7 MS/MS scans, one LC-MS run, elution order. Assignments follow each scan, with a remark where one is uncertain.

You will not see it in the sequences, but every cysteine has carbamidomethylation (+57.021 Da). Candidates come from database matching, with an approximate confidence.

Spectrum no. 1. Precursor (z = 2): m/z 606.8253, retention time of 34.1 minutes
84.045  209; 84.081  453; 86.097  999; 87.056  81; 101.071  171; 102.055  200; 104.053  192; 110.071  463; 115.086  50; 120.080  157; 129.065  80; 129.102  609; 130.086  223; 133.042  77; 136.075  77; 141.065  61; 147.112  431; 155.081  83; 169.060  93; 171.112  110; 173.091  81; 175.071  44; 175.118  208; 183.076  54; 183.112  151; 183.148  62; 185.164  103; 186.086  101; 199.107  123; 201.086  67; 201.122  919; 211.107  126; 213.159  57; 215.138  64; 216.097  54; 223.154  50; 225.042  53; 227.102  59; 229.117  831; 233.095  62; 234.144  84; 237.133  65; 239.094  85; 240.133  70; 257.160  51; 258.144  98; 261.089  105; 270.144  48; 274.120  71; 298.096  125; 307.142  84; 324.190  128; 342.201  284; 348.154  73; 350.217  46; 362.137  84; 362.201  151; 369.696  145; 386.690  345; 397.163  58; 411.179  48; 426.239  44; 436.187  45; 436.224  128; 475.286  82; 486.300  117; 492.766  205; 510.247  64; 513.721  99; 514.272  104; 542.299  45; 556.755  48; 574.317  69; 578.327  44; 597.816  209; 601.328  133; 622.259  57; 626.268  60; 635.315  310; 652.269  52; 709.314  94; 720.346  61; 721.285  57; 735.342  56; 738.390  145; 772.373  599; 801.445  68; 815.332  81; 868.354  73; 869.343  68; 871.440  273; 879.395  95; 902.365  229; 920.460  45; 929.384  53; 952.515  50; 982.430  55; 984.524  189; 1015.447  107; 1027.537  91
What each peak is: y1 (147.112), y3 (362.201), y4 (475.286), y5 (635.315), y6 (772.373), y6++ (386.690), y7 (871.440), y7++ (436.224), y8 (984.524), y8++ (492.766), y9++ (542.299), b2 (229.117), b3 (342.201), b5 (578.327), y1-H2O (129.102), y1-NH3 (130.086), y2-H2O (257.160), y2-NH3 (258.144), b2-H2O (211.107), b3-H2O (324.190), b6-H2O (720.346), b8-H2O (920.460), a1 (102.055), a2 (201.122), precursor-H2O++ (597.816), VL-CO internal (185.164), VL internal (213.159), SQ internal (216.097), VH internal (237.133), CL internal (274.120), HC internal (298.096), LVH internal (350.217), VHC internal (397.163), HCL internal (411.179), LVHC internal (510.247), imm. E-H2O (84.045), imm. K-NH3 (84.081), imm. L/I (86.097), imm. Q (101.071), imm. H (110.071), imm. C(cam) (133.042)
Likeliest peptide: EVLVHCLSQK, 0.99
Formula: C52H89N15O16S; Error: +2.3 ppm; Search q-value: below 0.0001; Protein match: RNA helicase (IFIH1, A0A671XWD1); Species: Sparus aurata

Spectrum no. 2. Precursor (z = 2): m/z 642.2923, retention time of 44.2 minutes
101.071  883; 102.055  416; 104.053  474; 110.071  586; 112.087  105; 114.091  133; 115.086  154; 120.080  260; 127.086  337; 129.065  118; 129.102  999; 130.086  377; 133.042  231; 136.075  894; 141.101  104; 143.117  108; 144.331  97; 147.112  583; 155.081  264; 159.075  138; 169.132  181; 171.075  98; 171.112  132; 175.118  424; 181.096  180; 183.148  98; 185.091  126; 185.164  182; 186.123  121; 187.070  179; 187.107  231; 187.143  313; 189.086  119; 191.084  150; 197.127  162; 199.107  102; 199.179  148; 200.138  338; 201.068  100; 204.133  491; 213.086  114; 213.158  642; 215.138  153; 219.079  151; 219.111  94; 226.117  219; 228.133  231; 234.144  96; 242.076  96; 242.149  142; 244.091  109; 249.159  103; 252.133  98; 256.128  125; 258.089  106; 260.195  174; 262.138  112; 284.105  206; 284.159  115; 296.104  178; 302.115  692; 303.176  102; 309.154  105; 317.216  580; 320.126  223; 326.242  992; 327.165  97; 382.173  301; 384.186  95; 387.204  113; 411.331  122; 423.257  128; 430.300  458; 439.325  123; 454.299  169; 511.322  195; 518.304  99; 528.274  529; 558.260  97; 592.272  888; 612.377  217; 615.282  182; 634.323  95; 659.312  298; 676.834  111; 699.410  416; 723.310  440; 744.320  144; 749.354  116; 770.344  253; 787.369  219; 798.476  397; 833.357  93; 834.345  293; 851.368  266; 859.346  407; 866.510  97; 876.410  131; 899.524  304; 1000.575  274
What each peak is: y1 (147.112), y6 (592.272), y7 (723.310), y8 (851.368), b2 (219.079), b3 (320.126), y1-H2O (129.102), y1-NH3 (130.086), y6-CH4SO (528.274), y7-CH4SO (659.312), y8-CH4SO (787.369), y8-H2O (833.357), y8-NH3 (834.345), b2-H2O (201.068), b3-H2O (302.115), a2 (191.084), imm. Q (101.071), imm. M (104.053)
Likeliest peptide: MSTIQMPSGGM[+15.9949]K, 0.95
Formula: C51H90N14O18S3; Error: -1.5 ppm; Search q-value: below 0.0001; Protein match: AHNAK nucleoprotein (AHNAK, A0A671VWS5); Species: Sparus aurata

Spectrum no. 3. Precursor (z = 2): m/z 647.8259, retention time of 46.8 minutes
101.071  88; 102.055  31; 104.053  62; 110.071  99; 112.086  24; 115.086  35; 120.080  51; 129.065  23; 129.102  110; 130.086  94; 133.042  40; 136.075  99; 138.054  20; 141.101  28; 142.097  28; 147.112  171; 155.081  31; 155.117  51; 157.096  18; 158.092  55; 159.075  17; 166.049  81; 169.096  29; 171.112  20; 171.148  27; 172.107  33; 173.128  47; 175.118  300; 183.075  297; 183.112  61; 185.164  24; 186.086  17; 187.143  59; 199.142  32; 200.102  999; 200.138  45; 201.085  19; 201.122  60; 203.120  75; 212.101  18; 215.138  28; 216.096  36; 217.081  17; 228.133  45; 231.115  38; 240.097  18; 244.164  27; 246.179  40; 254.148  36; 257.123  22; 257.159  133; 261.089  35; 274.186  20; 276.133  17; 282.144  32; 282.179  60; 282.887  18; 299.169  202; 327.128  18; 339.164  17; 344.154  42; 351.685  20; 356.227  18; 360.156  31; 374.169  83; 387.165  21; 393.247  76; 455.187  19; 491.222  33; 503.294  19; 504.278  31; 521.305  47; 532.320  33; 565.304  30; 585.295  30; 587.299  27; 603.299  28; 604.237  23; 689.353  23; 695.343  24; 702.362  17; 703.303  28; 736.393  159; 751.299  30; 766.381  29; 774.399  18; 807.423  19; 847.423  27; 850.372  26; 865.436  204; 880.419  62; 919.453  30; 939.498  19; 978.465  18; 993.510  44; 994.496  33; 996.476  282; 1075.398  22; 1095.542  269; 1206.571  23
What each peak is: y1 (147.112), y2 (246.179), y3 (393.247), y4 (521.305), y6 (736.393), y7 (865.436), y8 (996.476), y9 (1095.542), b2 (200.102), b3 (299.169), y1-H2O (129.102), y1-NH3 (130.086), y4-H2O (503.294), y4-NH3 (504.278), y7-H2O (847.423), y8-H2O (978.465), y10-NH3 (1206.571), y10-H2O++ (603.299), b2-NH3 (183.075), b3-NH3 (282.144), a2 (172.107), QV-CO internal (200.138), VM-CO internal (203.120), SQ internal (216.096), ES internal (217.081), QV internal (228.133), VM internal (231.115), QQ internal (257.123), ME internal (261.089), QF internal (276.133), SQQ internal (344.154), VME internal (360.156), SQQF internal (491.222), imm. Q (101.071), imm. E (102.055), imm. M (104.053), imm. F (120.080)
Likeliest peptide: AQVMESQQFVK, 0.99
Formula: C56H91N15O18S; Error: -1.1 ppm; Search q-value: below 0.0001; Protein match: poly(ADP-ribose) glycohydrolase (PARG, A0A671Y3X9); Species: Sparus aurata

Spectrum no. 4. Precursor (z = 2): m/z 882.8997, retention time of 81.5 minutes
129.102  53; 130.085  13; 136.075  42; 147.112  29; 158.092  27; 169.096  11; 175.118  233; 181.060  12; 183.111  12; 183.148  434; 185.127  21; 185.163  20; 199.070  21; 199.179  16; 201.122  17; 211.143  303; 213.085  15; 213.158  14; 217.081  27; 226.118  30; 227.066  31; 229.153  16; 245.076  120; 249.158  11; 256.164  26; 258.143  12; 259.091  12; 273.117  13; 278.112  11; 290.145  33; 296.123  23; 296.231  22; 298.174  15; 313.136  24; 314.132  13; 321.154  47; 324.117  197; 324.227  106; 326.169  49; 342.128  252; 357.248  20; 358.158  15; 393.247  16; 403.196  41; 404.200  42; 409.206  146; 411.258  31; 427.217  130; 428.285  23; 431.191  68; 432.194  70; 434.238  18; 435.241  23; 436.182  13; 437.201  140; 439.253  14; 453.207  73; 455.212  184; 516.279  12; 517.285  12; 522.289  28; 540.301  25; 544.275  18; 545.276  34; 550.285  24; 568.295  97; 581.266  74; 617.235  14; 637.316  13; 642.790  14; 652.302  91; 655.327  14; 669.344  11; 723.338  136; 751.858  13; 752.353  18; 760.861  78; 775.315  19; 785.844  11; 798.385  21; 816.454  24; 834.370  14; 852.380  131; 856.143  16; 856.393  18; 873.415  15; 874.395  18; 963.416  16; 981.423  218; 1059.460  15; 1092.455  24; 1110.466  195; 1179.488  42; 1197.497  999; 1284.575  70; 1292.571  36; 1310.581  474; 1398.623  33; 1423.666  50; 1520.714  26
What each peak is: y1 (175.118), y2 (290.145), y3 (453.207), y4 (581.266), y5 (652.302), y6 (723.338), y7 (852.380), y8 (981.423), y9 (1110.466), y10 (1197.497), y11 (1310.581), y12 (1423.666), y13 (1520.714), y13++ (760.861), b2 (245.076), b3 (342.128), b4 (455.212), b5 (568.295), b6 (655.327), y1-NH3 (158.092), y2-NH3 (273.117), y3-NH3 (436.182), y7-H2O (834.370), y8-H2O (963.416), y9-H2O (1092.455), y10-H2O (1179.488), y11-H2O (1292.571), y13-H2O++ (751.858), y13-NH3++ (752.353), b2-H2O (227.066), b3-H2O (324.117), b4-H2O (437.201), b5-H2O (550.285), b6-H2O (637.316), a2 (217.081), a3 (314.132), a4 (427.217), a5 (540.301), IS-H2O internal (183.111), PI-CO internal (183.148), IS internal (201.122), PI internal (211.143), DP internal (213.085), EE internal (259.091), PII internal (324.227), DPI internal (326.169), PIIS internal (411.258), DPII internal (439.253), PIISEE internal (669.344), imm. Y (136.075)
Likeliest peptide: EDPIISEEEAAQYDR, 0.99
Formula: C74H113N19O31; Error: -0.1 ppm; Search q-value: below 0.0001; Protein match: SUMO-activating enzyme subunit 1 (SAE1, A0A671WGM5); Species: Sparus aurata

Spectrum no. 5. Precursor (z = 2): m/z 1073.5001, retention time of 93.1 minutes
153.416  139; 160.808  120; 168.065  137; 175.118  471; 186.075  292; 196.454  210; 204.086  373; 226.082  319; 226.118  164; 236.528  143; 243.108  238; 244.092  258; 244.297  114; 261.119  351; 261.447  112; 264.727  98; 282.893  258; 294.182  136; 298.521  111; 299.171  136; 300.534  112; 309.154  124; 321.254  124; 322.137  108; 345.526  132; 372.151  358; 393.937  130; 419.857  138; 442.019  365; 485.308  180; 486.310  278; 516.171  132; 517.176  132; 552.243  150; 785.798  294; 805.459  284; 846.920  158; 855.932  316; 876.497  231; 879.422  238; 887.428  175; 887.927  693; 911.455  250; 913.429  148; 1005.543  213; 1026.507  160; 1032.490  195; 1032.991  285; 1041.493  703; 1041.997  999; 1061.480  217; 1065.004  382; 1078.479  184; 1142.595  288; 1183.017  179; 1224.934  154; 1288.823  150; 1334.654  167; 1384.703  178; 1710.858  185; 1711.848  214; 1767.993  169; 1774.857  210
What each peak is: y1 (175.118), y11 (1334.654), y15 (1774.857), y15++ (887.927), b2 (244.092), b3 (372.151), y7-CH4SO (805.459), y8-CH4SO (876.497), y10-CH4SO (1142.595), y12-CH4SO (1384.703), y15-CH4SO (1710.858), y15-CH4SO++ (855.932), y15-NH3++ (879.422), b2-H2O (226.082), b5-H2O (552.243), precursor-NH3++ (1065.004), y15-CH4SO iso1 (1711.848)
Likeliest peptide: [+42.0106]-SNQPTQNQHEAAYLSLM[+15.9949]R, 0.60

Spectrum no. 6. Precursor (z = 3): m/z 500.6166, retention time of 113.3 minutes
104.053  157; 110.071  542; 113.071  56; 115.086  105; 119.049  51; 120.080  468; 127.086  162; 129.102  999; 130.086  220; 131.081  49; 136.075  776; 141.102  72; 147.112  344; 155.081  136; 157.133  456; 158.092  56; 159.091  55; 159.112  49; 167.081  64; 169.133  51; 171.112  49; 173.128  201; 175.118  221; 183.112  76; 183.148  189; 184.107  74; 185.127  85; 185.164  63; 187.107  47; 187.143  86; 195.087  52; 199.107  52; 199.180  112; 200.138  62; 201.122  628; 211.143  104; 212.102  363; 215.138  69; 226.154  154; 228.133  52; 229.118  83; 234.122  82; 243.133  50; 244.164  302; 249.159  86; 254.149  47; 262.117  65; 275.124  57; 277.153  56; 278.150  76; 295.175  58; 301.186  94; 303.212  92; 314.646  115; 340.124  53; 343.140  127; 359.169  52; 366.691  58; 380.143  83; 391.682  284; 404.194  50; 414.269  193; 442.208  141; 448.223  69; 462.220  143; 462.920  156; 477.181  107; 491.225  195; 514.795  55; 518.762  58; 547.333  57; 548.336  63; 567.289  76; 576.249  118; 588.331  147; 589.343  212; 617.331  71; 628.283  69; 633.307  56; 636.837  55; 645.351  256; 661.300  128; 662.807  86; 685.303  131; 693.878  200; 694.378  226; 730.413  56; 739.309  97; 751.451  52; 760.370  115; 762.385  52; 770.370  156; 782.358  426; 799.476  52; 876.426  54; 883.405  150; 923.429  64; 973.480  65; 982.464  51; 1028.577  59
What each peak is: y1 (147.112), y2 (244.164), y3 (301.186), y4 (414.269), y9 (1028.577), y9++ (514.795), y10++ (588.331), y11++ (645.351), y12++ (693.878), y12+++ (462.920), b2 (211.143), y1-H2O (129.102), y1-NH3 (130.086), y2-H2O (226.154), y11-NH3++ (636.837), a2 (183.148), imm. F (120.080), y12++ iso1 (694.378)
Likeliest peptide: LPNFFVRPDLGPK, 0.99
Formula: C72H110N18O17; Error: -1.1 ppm; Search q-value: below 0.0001; Protein match: Lysine-specific demethylase (KDM3B, A0A671VC46); Species: Sparus aurata

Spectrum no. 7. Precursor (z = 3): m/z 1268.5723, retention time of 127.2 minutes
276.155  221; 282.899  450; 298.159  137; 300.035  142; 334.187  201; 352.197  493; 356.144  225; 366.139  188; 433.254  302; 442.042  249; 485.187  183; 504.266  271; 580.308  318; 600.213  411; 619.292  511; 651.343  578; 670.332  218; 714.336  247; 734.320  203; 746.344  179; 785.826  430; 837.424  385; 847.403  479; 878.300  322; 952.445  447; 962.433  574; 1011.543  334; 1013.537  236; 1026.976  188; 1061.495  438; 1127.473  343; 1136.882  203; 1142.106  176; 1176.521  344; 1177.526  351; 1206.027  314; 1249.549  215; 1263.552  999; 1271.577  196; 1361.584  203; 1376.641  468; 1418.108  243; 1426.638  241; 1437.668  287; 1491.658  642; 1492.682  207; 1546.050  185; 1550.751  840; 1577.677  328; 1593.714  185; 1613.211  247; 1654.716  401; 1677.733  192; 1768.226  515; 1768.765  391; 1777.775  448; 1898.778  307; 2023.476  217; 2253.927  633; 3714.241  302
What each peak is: y2 (276.155), y4 (504.266), y5 (619.292), y6 (734.320), y7 (847.403), y8 (962.433), y9 (1061.495), y10 (1176.521), y11 (1263.552), y12 (1376.641), y13 (1491.658), y13++ (746.344), y14 (1654.716), y16 (1898.778), y19 (2253.927), y19++ (1127.473), y25++ (1426.638), b3 (352.197), b5 (580.308), b6 (651.343), b7 (837.424), b8 (952.445), b13 (1437.668), b14 (1550.751), y25-NH3++ (1418.108), y31-NH3++ (1768.765), b3-H2O (334.187), b4-H2O (433.254), b21-NH3++ (1206.027), PEE internal (356.144), PEEE internal (485.187), PEEED internal (600.213), y10 iso1 (1177.526)
Likeliest peptide: IHTVEAWDGKDGQLPEEEDYDLSDVDLDDDLEK, 0.99
Formula: C163H243N39O66; Error: +2.5 ppm; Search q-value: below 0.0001; Protein match: Protein disulfide-isomerase A6 (PDIA6, A0A671WDS1); Species: Sparus aurata

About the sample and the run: Sample from Sparus aurata. Sample conditions: material: skin mucus; treatment: hypoxia. Digestion enzyme: trypsin. The spectra were recorded on Q Exactive.